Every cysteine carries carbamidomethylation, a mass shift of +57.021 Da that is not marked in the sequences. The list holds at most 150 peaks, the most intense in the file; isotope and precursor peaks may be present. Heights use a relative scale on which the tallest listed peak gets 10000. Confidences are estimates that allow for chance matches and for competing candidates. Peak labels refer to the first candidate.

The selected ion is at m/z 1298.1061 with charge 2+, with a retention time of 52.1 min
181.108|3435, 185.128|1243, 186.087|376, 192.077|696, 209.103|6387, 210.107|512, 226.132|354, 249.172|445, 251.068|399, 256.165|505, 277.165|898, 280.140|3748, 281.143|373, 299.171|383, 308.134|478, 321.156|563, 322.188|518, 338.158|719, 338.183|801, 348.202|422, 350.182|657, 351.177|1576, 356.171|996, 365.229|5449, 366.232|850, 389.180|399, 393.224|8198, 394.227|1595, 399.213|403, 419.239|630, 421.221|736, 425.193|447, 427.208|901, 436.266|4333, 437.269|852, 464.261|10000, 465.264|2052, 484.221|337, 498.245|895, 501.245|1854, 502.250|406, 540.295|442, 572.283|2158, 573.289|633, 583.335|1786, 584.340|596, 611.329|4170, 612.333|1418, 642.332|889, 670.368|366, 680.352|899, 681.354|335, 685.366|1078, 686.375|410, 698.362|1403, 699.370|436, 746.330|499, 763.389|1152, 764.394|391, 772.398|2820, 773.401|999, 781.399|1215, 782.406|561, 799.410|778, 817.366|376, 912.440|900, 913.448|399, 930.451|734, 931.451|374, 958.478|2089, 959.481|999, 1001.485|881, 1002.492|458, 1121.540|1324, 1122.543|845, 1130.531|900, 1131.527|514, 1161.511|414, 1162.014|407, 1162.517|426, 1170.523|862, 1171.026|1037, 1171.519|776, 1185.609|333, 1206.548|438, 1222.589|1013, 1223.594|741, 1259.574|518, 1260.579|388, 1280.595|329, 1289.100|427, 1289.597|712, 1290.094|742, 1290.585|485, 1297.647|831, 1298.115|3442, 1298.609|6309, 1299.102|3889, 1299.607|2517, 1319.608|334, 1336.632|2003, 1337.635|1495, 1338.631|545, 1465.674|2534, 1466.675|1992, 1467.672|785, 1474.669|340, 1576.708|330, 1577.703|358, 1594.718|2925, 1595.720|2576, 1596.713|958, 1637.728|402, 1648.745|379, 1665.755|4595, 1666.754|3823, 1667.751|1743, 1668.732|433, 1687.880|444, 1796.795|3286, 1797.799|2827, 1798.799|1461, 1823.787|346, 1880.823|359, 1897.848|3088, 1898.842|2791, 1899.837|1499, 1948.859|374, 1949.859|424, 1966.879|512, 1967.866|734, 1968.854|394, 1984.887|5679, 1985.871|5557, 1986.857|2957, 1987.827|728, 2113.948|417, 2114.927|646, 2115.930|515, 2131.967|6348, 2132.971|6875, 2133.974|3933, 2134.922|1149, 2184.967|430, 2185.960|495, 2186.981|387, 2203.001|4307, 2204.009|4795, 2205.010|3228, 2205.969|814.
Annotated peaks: no ion series assigned
Likeliest peptide: none found

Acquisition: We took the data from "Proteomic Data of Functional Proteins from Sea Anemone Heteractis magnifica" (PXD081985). The sample: organism: Heteractis magnifica; material: tentacle tissue. Cleaved with trypsin. Instrument = Q Exactive; fragmentation = HCD.